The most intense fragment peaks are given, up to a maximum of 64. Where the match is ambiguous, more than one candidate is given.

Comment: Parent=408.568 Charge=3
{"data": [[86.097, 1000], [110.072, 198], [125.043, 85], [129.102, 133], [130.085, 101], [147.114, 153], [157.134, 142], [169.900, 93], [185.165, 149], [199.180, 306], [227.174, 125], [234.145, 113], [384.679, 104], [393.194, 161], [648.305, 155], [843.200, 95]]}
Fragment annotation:
y(1) +K: 147.114
y(2) +S: 234.145
y(5) +YNH: 648.305
y(6)++ +H: 393.194
b(2) +II: 227.174
y(1)-H2O: 129.102
y(1)-NH3: 130.085
y(6)-NH3++: 384.679
a(2): 199.180
imm L/I: 86.097
imm H: 110.072
Peptide: IILVHYNHSK - 0.99
Elemental formula: C57H90N16O14; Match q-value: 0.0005; From protein: Polysaccharide pyruvyl transferase domain-containing protein (SP_0355, A0A0H2UNJ0); Location: 189-198; Protein's organism: Streptococcus pneumoniae; Observed mass: 1222.682 Da

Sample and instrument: Organisms in this study: Streptococcus pneumoniae TIGR4 and Streptococcus pneumoniae D39. The digesting enzyme was trypsin. The instrument used was Q Exactive HF.